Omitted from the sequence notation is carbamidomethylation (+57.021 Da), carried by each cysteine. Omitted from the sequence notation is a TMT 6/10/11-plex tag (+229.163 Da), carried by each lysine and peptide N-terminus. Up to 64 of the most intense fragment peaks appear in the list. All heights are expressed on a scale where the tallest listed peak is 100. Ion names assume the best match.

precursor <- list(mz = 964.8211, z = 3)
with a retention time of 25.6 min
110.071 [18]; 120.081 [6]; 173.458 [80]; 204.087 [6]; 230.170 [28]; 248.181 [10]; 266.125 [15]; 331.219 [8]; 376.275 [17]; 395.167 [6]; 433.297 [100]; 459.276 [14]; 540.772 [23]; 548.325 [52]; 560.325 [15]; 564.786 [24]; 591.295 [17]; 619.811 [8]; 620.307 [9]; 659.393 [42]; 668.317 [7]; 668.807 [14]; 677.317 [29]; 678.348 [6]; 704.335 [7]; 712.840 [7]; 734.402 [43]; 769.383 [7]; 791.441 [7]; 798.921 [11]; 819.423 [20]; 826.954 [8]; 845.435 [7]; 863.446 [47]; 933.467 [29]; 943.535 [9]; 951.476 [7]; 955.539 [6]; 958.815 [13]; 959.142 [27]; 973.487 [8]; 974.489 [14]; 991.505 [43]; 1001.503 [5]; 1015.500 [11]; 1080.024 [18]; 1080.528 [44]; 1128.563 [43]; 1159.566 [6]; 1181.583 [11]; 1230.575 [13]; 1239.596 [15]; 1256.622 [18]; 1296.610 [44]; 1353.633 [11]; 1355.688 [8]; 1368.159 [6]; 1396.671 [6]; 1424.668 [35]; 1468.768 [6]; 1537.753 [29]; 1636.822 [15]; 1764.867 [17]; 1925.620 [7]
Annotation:
ion	m/z
y1+	376.275
y2+	433.297
y3+	548.325
y4+	734.402
y5+	863.446
y6+	991.505
y7+	1128.563
y7++	564.786
y8+	1256.622
y9+	1355.688
y9++	678.348
y10+	1468.768
y12++	798.921
b1+	331.219
b2+	459.276
b3+	560.325
b4+	659.393
b5+	819.423
b6+	933.467
b7+	1080.528
b8+	1181.583
b9+	1296.610
b10+	1353.633
b11+	1424.668
b12+	1537.753
b13+	1636.822
b14+	1764.867
b15++	951.476
b16++	1015.500
b17++	1080.024
b19++	1230.575
y5-H2O+	845.435
y6-H2O+	973.487
y8-NH3+	1239.596
y8-H2O++	619.811
y8-NH3++	620.307
a11+	1396.671
precursor-H2O+++	958.815
precursor-NH3+++	959.142
internal-QH	266.125
internal-HQE	395.167
Imm-H	110.071
Imm-F	120.081
tag ion	230.170
Plausible peptides:
1) TQTVCNFTDGALVQHQEWDGK [99%]
Modifications: only the fixed ones
Formula: C120[13C]8H196N32[15N]2O40S
Theoretical neutral mass: 2891.4278 Da
Mass error: +4.7 ppm
Matched intensity: 78%
Bond coverage: 20 of 20
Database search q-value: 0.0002
Order taken from the database: none

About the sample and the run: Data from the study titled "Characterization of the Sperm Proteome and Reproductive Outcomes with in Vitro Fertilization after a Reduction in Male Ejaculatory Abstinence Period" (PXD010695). The sample originates from Homo sapiens. Cleaved with trypsin. Instrument = Orbitrap Fusion; fragmentation = HCD.